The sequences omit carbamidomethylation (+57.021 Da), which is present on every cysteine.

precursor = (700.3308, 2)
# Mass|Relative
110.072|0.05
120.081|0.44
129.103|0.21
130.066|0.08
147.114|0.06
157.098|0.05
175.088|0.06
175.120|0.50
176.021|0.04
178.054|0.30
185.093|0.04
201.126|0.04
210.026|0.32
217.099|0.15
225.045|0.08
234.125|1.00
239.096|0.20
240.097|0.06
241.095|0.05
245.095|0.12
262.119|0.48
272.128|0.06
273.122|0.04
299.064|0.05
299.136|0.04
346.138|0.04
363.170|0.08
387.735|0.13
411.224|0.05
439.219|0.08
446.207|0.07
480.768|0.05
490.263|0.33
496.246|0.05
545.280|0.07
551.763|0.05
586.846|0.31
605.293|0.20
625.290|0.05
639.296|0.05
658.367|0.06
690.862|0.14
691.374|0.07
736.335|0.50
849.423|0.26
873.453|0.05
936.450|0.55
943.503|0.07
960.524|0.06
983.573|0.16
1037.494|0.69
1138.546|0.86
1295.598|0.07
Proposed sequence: NFTTSLMDSIDR, high, 99%
Chemical formula: C58H94N16O22S; Error: +1.5 ppm; Bond coverage: 8 of 11; Neutral mass: 1398.647 Da; Order not shown by the fragments: N1-F2, S9-D11
Ions assigned: 120.081 imm(F) | 175.120 y1 | 201.126 int SL | 234.125 a2 | 245.095 b2-NH3 | 262.119 b2 | 273.122 y2-NH3 | 346.138 b3-NH3 | 363.170 b3 | 446.207 b4-H2O | 490.263 y4 | 605.293 y5 | 736.335 y6 | 849.423 y7 | 936.450 y8 | 1037.494 y9 | 1138.546 y10

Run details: The protease here was trypsin. Mass spectrometer used: Q Exactive.